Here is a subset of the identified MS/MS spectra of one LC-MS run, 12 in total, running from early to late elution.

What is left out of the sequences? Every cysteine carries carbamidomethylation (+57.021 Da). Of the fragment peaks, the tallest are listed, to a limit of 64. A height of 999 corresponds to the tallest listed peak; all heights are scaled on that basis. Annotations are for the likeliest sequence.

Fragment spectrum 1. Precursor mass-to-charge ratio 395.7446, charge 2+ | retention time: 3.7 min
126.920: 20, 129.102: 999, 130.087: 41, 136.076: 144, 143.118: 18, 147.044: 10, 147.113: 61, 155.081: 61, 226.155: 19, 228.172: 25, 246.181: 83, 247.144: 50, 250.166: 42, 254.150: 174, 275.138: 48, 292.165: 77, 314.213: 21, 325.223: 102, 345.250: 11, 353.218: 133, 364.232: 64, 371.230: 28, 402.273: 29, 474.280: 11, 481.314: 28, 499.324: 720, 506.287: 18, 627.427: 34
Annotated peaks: {"147.11": "y1", "246.18": "y2", "345.25": "y3", "402.27": "y4", "499.32": "y5", "250.17": "y5++", "314.21": "y6++", "292.17": "b2", "129.10": "y1-H2O", "130.09": "y1-NH3", "228.17": "y2-H2O", "275.14": "b2-NH3", "155.08": "int PG", "226.16": "int KP", "254.15": "int PGV", "353.22": "int PGVV", "136.08": "Imm-Y"}
Top candidate: YKPGVVK - 99%
Chemical formula: C38H63N9O9
Monoisotopic mass: 789.4749 Da
Intensity explained: 87%

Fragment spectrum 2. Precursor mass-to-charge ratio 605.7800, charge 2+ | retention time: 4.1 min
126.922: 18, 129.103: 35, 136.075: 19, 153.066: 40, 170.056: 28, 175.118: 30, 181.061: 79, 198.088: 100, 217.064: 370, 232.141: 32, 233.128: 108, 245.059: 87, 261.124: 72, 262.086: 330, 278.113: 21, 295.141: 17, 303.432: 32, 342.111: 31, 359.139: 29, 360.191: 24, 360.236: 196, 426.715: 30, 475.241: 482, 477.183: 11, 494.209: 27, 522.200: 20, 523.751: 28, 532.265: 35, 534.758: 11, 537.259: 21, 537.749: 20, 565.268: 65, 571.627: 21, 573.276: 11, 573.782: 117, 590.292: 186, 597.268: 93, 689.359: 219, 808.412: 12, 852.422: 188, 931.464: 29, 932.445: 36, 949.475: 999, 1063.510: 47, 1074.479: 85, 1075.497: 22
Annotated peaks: {"175.12": "y1", "232.14": "y2", "360.24": "y3", "590.29": "y5", "689.36": "y6", "852.42": "y7", "426.72": "y7++", "949.48": "y8", "475.24": "y8++", "1063.51": "y9", "532.27": "y9++", "262.09": "b2", "359.14": "b3", "522.20": "b4", "931.46": "y8-H2O", "932.45": "y8-NH3", "523.75": "y9-NH3++", "198.09": "b2-CH4SO", "245.06": "b2-NH3", "295.14": "b3-CH4SO", "342.11": "b3-NH3", "494.21": "a4", "573.78": "p-CH4SO++", "597.27": "p-NH3++", "233.13": "int PY-CO", "261.12": "int PY", "360.19": "int PYV", "136.08": "Imm-Y"}
Top candidate: M[+15.9949]NPYVDDKGR - 99%
Chemical formula: C50H79N15O18S
Monoisotopic mass: 1209.5448 Da
Intensity explained: 80%

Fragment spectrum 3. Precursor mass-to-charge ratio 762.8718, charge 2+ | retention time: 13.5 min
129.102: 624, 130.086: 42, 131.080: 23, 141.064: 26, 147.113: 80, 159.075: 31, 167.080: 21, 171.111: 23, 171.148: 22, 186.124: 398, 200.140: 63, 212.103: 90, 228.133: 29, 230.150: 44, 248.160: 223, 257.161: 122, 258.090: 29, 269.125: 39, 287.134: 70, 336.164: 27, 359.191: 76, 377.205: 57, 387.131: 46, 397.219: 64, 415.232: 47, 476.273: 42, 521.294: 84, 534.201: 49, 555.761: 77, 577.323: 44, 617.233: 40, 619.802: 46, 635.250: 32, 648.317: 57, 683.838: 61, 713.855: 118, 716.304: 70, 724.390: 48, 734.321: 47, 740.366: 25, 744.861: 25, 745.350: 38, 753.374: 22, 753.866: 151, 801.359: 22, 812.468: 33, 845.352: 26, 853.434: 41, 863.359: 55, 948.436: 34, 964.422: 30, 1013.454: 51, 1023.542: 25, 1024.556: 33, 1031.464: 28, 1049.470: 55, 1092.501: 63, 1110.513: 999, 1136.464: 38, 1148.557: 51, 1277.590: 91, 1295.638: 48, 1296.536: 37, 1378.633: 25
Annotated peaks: {"147.11": "y1", "248.16": "y2", "377.21": "y3", "476.27": "y4", "577.32": "y5", "724.39": "y6", "853.43": "y7", "1013.45": "y8", "1110.51": "y9", "555.76": "y9++", "619.80": "y10++", "1295.64": "y11", "648.32": "y11++", "683.84": "y12++", "159.08": "b2", "287.13": "b4", "415.23": "b5", "801.36": "b8", "948.44": "b9", "1049.47": "b10", "1148.56": "b11", "1277.59": "b12", "1378.63": "b13", "129.10": "y1-H2O", "130.09": "y1-NH3", "230.15": "y2-H2O", "359.19": "y3-H2O", "1092.50": "y9-H2O", "141.06": "b2-H2O", "212.10": "b3-H2O", "269.13": "b4-H2O", "397.22": "b5-H2O", "1031.46": "b10-H2O", "131.08": "a2", "753.87": "p-H2O++", "186.12": "int GK", "257.16": "int AGK", "258.09": "int PC", "387.13": "int PCE", "534.20": "int PCEF", "635.25": "int PCEFT", "734.32": "int PCEFTV"}
Top candidate: GTAGKPCEFTVETK - 99%
Chemical formula: C65H105N17O23S
Monoisotopic mass: 1523.7290 Da
Intensity explained: 83%

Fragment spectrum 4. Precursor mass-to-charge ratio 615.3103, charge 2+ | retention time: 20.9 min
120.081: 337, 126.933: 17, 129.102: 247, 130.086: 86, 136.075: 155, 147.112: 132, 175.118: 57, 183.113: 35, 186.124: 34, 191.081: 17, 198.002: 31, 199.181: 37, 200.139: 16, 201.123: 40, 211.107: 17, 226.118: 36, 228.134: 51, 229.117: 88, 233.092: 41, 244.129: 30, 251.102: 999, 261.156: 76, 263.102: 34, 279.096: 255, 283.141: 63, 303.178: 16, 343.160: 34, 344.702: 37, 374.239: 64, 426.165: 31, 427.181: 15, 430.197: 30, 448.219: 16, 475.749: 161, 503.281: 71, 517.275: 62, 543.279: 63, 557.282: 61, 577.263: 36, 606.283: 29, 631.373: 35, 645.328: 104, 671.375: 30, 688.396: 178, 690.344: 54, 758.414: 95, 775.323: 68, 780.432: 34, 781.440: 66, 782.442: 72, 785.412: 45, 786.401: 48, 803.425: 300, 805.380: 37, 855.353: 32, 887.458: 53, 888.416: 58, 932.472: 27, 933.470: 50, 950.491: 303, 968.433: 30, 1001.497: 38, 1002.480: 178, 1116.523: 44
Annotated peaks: {"175.12": "y1", "303.18": "y2", "517.28": "y4", "645.33": "y5", "758.41": "y6", "887.46": "y7", "1002.48": "y8", "1116.52": "y9", "228.13": "b2", "343.16": "b3", "211.11": "b2-NH3", "200.14": "a2"}
Top candidate: LNDELQDVQR - 90%
Chemical formula: C50H84N16O20
Monoisotopic mass: 1228.6048 Da
Intensity explained: 13%
Probably mixed in: DYFDGKELNK, 2+, precursor 614.80. Ions: y1 147.11, y2 261.16, b2 279.10, y3 374.24, b3 426.17, y4 503.28, y5 631.37, y6 688.40, y7 803.43, b7 855.35, y8 950.49, b8 968.43

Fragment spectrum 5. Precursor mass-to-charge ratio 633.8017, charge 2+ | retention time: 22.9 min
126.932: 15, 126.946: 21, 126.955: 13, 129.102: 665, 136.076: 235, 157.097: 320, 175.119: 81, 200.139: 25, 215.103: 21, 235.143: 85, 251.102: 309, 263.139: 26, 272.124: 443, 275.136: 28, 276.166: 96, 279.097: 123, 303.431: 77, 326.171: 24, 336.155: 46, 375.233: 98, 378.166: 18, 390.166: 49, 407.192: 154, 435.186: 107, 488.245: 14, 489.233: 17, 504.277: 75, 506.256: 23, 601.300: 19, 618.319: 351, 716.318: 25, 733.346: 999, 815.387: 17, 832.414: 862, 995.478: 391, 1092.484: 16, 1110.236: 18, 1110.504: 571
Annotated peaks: {"175.12": "y1", "276.17": "y2", "375.23": "y3", "504.28": "y4", "618.32": "y5", "733.35": "y6", "832.41": "y7", "995.48": "y8", "1110.50": "y9", "157.10": "b2", "272.12": "b3", "435.19": "b4", "1092.48": "b10", "716.32": "y6-NH3", "815.39": "y7-NH3", "489.23": "y8-H2O++", "129.10": "a2", "407.19": "a4", "215.10": "int VD", "235.14": "int YV-CO", "251.10": "int DY-CO", "263.14": "int YV", "279.10": "int DY", "378.17": "int VDY", "136.08": "Imm-Y"}
Top candidate: GVDYVDNEVTR - 99%
Chemical formula: C53H83N15O21
Monoisotopic mass: 1265.5888 Da
Intensity explained: 94%

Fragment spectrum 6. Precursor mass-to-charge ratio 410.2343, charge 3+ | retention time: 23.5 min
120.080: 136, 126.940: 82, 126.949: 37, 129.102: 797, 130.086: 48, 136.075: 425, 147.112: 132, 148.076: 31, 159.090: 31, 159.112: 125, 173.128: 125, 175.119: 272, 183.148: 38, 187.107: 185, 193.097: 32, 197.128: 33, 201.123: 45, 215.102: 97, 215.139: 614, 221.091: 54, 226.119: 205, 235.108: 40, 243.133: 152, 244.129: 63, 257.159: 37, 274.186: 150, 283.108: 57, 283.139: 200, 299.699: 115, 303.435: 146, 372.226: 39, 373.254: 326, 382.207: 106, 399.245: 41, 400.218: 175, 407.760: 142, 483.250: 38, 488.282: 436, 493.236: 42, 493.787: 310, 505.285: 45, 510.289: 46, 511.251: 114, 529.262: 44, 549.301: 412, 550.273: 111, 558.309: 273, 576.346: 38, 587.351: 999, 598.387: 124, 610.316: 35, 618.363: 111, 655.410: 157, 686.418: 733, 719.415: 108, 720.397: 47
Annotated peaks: {"175.12": "y1", "274.19": "y2", "373.25": "y3", "488.28": "y4", "587.35": "y5", "686.42": "y6", "407.76": "y7++", "493.79": "y9++", "558.31": "y10++", "243.13": "b2", "257.16": "y2-NH3", "399.25": "y7-NH3++", "549.30": "y10-H2O++", "215.14": "a2", "187.11": "int VD-CO", "215.10": "int VD", "244.13": "int DK", "400.22": "int GDKV"}
Top candidate: LEGDKVVDVVR - 99%
Chemical formula: C53H93N15O18
Monoisotopic mass: 1227.6823 Da
Intensity explained: 57%

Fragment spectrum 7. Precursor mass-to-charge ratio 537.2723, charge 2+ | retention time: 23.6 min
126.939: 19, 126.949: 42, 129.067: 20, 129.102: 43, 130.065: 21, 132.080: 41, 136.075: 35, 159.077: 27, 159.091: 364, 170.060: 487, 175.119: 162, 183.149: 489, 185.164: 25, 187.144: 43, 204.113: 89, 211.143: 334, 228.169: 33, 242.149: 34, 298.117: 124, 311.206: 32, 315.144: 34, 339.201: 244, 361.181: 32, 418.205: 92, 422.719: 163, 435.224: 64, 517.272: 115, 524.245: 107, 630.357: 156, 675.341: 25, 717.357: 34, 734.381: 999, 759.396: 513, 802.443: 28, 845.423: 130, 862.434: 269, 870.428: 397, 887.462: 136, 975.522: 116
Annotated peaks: {"175.12": "y1", "418.21": "y3", "517.27": "y4", "630.36": "y5", "759.40": "y6", "887.46": "y7", "315.14": "b2", "870.43": "y7-NH3", "435.22": "y7-H2O++", "298.12": "b2-NH3", "159.09": "Imm-W"}
Top candidate: WQELVNER - 99%
Chemical formula: C47H72N14O15
Monoisotopic mass: 1072.5302 Da
Intensity explained: 35%

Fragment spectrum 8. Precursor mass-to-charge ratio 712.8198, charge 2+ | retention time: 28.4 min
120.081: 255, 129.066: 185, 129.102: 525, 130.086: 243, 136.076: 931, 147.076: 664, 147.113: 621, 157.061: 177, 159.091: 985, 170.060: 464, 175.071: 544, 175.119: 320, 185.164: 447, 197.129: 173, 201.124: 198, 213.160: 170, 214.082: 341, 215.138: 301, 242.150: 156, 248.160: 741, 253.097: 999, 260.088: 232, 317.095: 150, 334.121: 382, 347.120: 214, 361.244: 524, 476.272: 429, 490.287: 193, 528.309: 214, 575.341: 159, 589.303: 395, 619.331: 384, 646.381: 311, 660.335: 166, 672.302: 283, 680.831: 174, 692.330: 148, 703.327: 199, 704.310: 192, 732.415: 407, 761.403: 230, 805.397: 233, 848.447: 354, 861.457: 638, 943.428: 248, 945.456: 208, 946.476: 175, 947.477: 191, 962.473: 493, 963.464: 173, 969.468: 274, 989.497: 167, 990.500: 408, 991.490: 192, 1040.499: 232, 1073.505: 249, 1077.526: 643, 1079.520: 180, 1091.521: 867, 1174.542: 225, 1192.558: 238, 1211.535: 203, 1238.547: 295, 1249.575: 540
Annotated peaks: {"147.11": "y1", "248.16": "y2", "361.24": "y3", "476.27": "y4", "575.34": "y5", "646.38": "y6", "761.40": "y7", "962.47": "y9", "1091.52": "y10", "1238.55": "y11", "334.12": "b2", "129.10": "y1-H2O", "130.09": "y1-NH3", "945.46": "y9-NH3", "1073.51": "y10-H2O", "704.31": "p-NH3++", "159.09": "Imm-W"}
Top candidate: WM[+15.9949]ENSDAVDLTK - 99%
Chemical formula: C60H93N15O23S
Monoisotopic mass: 1423.6289 Da
Intensity explained: 33%

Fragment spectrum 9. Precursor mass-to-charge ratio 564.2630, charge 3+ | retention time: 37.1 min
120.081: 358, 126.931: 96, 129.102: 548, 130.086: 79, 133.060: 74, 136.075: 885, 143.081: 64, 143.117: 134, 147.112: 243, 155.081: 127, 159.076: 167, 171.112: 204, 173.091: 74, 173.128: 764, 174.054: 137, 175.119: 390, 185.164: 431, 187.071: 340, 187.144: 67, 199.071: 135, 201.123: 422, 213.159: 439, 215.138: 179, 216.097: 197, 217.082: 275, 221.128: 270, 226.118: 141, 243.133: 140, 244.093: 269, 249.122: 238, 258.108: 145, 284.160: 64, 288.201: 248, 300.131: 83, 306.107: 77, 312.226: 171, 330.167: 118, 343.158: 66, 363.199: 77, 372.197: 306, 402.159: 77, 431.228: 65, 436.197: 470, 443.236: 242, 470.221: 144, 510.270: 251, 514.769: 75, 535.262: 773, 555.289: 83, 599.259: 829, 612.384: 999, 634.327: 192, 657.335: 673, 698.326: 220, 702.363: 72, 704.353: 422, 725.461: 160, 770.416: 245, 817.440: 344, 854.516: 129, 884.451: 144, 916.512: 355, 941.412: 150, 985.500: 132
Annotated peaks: {"175.12": "y1", "436.20": "y4", "599.26": "y5", "300.13": "y5++", "698.33": "y6", "941.41": "y8", "201.12": "b2", "372.20": "y4-CH4SO", "535.26": "y5-CH4SO", "634.33": "y6-CH4SO", "173.13": "a2", "343.16": "int VDQ", "136.08": "Imm-Y"}
Top candidate: SLGEYTVDQVYGGM[+15.9949]R - 90%
Chemical formula: C72H111N19O26S
Monoisotopic mass: 1689.7668 Da
Intensity explained: 34%

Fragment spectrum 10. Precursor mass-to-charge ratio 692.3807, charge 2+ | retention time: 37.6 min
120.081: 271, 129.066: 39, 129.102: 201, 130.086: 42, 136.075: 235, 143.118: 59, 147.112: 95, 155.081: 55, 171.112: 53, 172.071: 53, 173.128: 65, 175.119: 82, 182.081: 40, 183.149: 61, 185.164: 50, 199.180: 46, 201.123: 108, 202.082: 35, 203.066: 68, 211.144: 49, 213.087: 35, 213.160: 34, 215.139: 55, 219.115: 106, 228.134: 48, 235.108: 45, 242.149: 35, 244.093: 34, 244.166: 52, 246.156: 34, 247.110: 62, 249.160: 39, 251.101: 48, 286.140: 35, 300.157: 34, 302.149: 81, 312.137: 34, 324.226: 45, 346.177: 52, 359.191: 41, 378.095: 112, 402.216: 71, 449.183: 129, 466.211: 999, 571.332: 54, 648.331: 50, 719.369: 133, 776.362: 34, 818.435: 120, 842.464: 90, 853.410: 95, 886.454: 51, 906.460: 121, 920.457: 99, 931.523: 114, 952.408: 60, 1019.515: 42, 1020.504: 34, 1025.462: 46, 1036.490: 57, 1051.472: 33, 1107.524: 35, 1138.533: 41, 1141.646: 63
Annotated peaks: {"175.12": "y1", "648.33": "y6", "719.37": "y7", "818.44": "y8", "931.52": "y9", "1141.65": "y11", "571.33": "y11++", "172.07": "b2"}
Top candidate: GNAPILVATDVASR - 90%
Chemical formula: C59H102N18O20
Monoisotopic mass: 1382.7518 Da
Intensity explained: 13%

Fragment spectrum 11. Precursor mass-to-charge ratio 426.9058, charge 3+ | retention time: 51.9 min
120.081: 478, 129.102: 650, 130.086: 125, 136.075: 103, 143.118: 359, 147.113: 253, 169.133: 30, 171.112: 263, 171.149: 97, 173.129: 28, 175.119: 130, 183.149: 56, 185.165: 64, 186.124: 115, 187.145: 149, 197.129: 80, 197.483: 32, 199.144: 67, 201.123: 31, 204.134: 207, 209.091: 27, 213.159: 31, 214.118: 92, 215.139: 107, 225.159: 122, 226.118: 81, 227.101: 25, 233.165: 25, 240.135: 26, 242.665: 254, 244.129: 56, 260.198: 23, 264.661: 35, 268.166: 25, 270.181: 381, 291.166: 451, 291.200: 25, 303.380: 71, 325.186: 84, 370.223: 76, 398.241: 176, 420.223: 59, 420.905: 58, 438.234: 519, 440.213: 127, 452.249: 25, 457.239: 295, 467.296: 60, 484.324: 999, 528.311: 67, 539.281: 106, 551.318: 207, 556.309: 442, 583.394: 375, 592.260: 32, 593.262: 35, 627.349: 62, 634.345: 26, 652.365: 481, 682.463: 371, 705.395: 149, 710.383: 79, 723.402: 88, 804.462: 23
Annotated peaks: {"147.11": "y1", "204.13": "y2", "291.17": "y3", "438.23": "y4", "551.32": "y5", "652.37": "y6", "723.40": "y7", "244.13": "b2", "457.24": "b4", "556.31": "b5", "627.35": "b6", "129.10": "y1-H2O", "130.09": "y1-NH3", "186.12": "y2-H2O", "420.22": "y4-H2O", "705.40": "y7-H2O", "804.46": "y8-H2O", "226.12": "b2-H2O", "227.10": "b2-NH3", "325.19": "b3-H2O", "440.21": "b4-NH3", "539.28": "b5-NH3", "710.38": "b7-H2O", "528.31": "a5", "420.91": "p-H2O+++", "143.12": "int VA-CO", "171.11": "int VA", "187.15": "int TL-CO", "197.13": "int TL-H2O", "214.12": "int VN", "215.14": "int TL", "120.08": "Imm-F"}
Top candidate: DKVNVATLFSGK - 99%
Chemical formula: C57H95N15O18
Monoisotopic mass: 1277.6980 Da
Intensity explained: 62%

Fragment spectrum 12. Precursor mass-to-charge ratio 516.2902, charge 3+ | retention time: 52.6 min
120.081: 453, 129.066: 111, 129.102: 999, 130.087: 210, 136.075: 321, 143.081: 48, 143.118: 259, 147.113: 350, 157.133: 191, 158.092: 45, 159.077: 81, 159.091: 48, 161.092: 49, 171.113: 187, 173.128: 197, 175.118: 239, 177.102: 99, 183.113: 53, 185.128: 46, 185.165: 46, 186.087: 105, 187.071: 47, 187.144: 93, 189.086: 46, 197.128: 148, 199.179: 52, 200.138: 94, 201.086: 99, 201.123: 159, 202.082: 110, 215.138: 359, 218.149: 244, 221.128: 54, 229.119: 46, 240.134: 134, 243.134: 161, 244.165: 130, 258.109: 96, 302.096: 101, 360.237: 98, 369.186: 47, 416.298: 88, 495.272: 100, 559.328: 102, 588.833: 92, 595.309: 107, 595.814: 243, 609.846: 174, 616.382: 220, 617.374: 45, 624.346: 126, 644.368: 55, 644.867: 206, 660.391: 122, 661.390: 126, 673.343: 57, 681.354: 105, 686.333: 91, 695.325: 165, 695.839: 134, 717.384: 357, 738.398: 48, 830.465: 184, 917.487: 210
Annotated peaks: {"147.11": "y1", "218.15": "y2", "830.47": "y8", "588.83": "y11++", "624.35": "y12++", "171.11": "b2", "129.10": "y1-H2O", "130.09": "y1-NH3", "200.14": "y2-H2O", "201.12": "y2-NH3", "143.12": "a2", "258.11": "int GEA", "302.10": "int ADD", "120.08": "Imm-F"}
Top candidate: LGEAFAKADDVVIAK - 90%
Chemical formula: C70H115N17O22
Monoisotopic mass: 1545.8403 Da
Intensity explained: 37%

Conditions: The biological source of the sample is Stylophora pistillata. The study asks how two pocilloporid corals, Stylophora pistillata and Pocillopora damicornis, adjust their proteomes to ocean acidification. Colonies were kept for about two months in seawater at control (~480 ppm), moderate (~940 ppm) or high (~2800 ppm) pCO2, and whole-body tissue was analysed by label-free quantitative proteomics with three or more replicates per species and treatment. Sample conditions: material: whole body tissue; treatment: seawater pCO2 ~940 ppm; time: 62 days; medium: seawater at 28 C; method: Q Exactive HF, label-free. Cleavage enzyme: trypsin. Tandem mass spectra were obtained by HCD.